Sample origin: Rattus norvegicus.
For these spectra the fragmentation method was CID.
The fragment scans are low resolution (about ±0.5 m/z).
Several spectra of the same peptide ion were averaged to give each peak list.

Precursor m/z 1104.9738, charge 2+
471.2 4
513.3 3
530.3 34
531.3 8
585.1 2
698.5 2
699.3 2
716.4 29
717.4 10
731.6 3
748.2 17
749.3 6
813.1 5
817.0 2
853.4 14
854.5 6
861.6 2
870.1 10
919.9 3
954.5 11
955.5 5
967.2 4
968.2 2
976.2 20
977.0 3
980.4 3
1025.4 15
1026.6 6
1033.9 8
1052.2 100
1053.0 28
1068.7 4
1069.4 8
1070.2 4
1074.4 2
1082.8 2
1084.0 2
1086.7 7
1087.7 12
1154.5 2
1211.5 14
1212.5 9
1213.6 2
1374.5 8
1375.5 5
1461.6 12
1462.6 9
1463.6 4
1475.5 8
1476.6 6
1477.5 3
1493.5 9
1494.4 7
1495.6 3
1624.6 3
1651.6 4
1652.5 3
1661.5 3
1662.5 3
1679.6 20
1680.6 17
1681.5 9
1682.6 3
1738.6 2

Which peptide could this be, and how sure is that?
C[+39.9949]DLVNYSYGEATHWPNSGR
Confidence in the match: very strong, 99%
Lower-ranked matches: none

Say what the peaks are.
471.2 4 b(4)
513.3 3 unknown
530.3 34 y(5)
531.3 8 y(5) 13C
585.1 2 b(5)
698.5 2 unknown
699.3 2 y(6)-NH3
716.4 29 y(6)
717.4 10 y(6) 13C
731.6 3 unknown
748.2 17 b(6)
749.3 6 b(6) 13C
813.1 5 unknown
817.0 2 unknown
853.4 14 y(7)
854.5 6 y(7) 13C
861.6 2 unknown
870.1 10 y(15)(2+)
919.9 3 unknown
954.5 11 y(8)
955.5 5 y(8) 13C
967.2 4 unknown
968.2 2 unknown
976.2 20 y(17)(2+)
977.0 3 unknown
980.4 3 b(8)-H2O
1025.4 15 y(9)
1026.6 6 y(9) 13C
1033.9 8 y(18)(2+)
1052.2 100 unknown
1053.0 28 unknown
1068.7 4 unknown
1069.4 8 unknown
1070.2 4 unknown
1074.4 2 unknown
1082.8 2 unknown
1084.0 2 unknown
1086.7 7 unknown
1087.7 12 unknown
1154.5 2 y(10)
1211.5 14 y(11)
1212.5 9 y(11) 13C
1213.6 2 unknown
1374.5 8 y(12)
1375.5 5 y(12) 13C
1461.6 12 y(13)
1462.6 9 y(13) 13C
1463.6 4 unknown
1475.5 8 b(13)-H2O
1476.6 6 unknown
1477.5 3 unknown
1493.5 9 b(13)
1494.4 7 b(13) 13C
1495.6 3 unknown
1624.6 3 y(14)
1651.6 4 a(14)
1652.5 3 unknown
1661.5 3 unknown
1662.5 3 unknown
1679.6 20 b(14)
1680.6 17 b(14) 13C
1681.5 9 unknown
1682.6 3 unknown
1738.6 2 y(15)

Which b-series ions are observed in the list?
b4, b5, b6, b13 and b14.

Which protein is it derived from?
Tripeptidyl-peptidase 2 (Tpp2, Q64560), residues 322 to 340.

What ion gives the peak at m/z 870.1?
m/z 870.1 is due to y(15)(2+), that is, the last 15 residues (NYSYGEATHWPNSGR), charge 2+.

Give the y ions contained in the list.
y5, y6, y7, y8, y9, y10, y11, y12, y13, y14, y15, y17 and y18.